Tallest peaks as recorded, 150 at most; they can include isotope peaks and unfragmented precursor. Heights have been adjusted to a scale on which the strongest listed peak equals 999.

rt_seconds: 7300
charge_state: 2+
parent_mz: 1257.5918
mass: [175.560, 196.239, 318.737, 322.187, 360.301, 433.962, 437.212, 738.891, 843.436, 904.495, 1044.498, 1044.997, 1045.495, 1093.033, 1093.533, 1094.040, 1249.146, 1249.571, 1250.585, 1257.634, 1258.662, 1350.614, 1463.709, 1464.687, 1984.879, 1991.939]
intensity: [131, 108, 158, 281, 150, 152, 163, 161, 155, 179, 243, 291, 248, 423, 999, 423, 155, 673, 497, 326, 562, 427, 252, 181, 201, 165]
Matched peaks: y20^2+ isotope 1093.533; y11 1249.571; y11 isotope 1250.585; y12 1350.614; y20^2+ 1093.033; y20^2+ 2nd isotope 1094.040; y19^2+ isotope 1044.997; y2 322.187; y13 1463.709; y19^2+ 2nd isotope 1045.495; y19^2+ 1044.498; y3 437.212
ID: EAEPPPVEAMLTPASQNDLSDFR
Confidence: good, 90%
Formula: C108H168N28O39S
Calculated monoisotopic mass: 2513.1744 Da
Mass error: -2.1 ppm
Source protein: Taperin (TPRN, Q4KMQ1)
Order not shown by the fragments: E1-E3, P5-M10, P13-S20, F22-R23

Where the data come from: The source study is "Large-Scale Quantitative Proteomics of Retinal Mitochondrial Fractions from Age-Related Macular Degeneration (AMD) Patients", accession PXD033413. Sample: Homo sapiens. Sample details: material: retinal pigment epithelium, organelle-enriched fraction; clinical group: no AMD (Minnesota Grading System stage 1). Digested with trypsin. Instrument: Orbitrap Fusion Lumos.